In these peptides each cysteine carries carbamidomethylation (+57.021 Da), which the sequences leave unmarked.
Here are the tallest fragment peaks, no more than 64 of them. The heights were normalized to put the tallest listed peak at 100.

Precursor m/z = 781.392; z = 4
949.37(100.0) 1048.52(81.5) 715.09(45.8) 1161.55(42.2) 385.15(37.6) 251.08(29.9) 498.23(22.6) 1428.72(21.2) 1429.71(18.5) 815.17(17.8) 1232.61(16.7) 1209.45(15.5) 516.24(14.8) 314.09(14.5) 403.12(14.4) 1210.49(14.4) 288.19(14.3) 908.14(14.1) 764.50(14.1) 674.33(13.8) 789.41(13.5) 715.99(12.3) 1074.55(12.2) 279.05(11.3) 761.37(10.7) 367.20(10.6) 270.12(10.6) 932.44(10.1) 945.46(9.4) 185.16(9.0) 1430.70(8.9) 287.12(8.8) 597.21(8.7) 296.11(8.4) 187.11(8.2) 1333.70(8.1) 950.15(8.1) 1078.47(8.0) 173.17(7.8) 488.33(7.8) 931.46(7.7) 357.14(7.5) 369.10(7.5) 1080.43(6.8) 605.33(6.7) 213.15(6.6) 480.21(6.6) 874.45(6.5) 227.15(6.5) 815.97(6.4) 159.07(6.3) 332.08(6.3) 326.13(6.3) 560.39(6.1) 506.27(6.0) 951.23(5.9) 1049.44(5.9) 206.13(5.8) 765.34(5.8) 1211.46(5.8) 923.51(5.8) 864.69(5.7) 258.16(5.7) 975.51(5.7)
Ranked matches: {"MFFASHTEEEVSVTVPEVQKEIVTEEK": "90%"}
Mods: none
Theoretical neutral mass: 3121.5165 Da
Cleavages seen: 11 of 26
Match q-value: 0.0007
Protein: Titin (TTN, Q8WZ42)
Location: 10174-10200
Organism: Homo sapiens
Neutral mass: 3121.539 Da
Residues the ladder does not order: M1-F2, F3-E9, P16-Q19, K20-I22, T24-K27
Ion assignments: 715.09 [y12++] | 251.08 [a2+] | 1428.72 [y12+] | 1429.71 [y12+ 13C] | 815.17 [y14++] | 1209.45 [b10+] | 1210.49 [b10+ 13C] | 908.14 [y16++] | 764.50 [y13++] | 789.41 [b14-H2O++] | 1074.55 [b19++] | 279.05 [b2+] | 1080.43 [b9+] | 605.33 [y5+] | 506.27 [y4+] | 864.69 [y15++] | 258.16 [y2-H2O+] | 975.51 [y8+]

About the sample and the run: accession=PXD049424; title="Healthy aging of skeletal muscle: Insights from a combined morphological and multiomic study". Species: Homo sapiens. Proteins were subjected to digestion with trypsin. Run on Orbitrap Fusion Lumos, fragmented with HCD. Expect fragment mass errors of up to 0.5 m/z.